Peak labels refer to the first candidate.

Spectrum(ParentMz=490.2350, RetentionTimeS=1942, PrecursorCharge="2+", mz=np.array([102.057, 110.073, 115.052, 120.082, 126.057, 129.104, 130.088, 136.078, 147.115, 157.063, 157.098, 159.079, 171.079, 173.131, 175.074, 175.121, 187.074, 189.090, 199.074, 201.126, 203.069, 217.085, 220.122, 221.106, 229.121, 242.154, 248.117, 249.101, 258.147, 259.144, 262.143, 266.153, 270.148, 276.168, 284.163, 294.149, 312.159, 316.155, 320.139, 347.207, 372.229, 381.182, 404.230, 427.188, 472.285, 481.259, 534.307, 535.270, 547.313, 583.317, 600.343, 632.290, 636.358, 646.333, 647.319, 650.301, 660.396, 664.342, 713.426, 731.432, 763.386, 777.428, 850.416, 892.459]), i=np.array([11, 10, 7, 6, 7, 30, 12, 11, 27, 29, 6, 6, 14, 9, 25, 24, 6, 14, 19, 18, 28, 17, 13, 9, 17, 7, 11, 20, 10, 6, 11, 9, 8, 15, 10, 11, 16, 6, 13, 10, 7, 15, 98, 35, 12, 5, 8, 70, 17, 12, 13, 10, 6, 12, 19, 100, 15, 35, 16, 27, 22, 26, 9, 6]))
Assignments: 175.12 y1, 276.17 y2, 347.21 y3, 404.23 y4, 535.27 y5, 650.30 y6, 763.39 y7, 850.42 y8, 217.09 b2, 259.14 y2-NH3, 632.29 y6-H2O, 199.07 b2-H2O, 312.16 b3-H2O, 427.19 b4-H2O, 102.06 a1, 189.09 a2, 173.13 SI-CO internal, 201.13 SI internal, 229.12 ID internal, 316.16 SID internal
Ranking: {"ESIDMGATR": "99%"}
Modifications: none; Formula: C38H66N12O16S; Theoretical neutral mass: 978.4440 Da; Precursor error: +11.6 ppm; Intensity explained: 46%; Backbone bonds with an ion: 8 of 8; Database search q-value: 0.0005; Organism: Carnobacterium maltaromaticum; Observed mass: 978.455 Da; Stretches of unproven order: none

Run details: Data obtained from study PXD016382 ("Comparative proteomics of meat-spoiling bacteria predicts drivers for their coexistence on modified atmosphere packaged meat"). Conditions of this sample: material: bacterial cells; medium: meat simulation medium; time: exponential growth phase. Cleavage enzyme: trypsin. Measured on Q Exactive HF-X (HCD).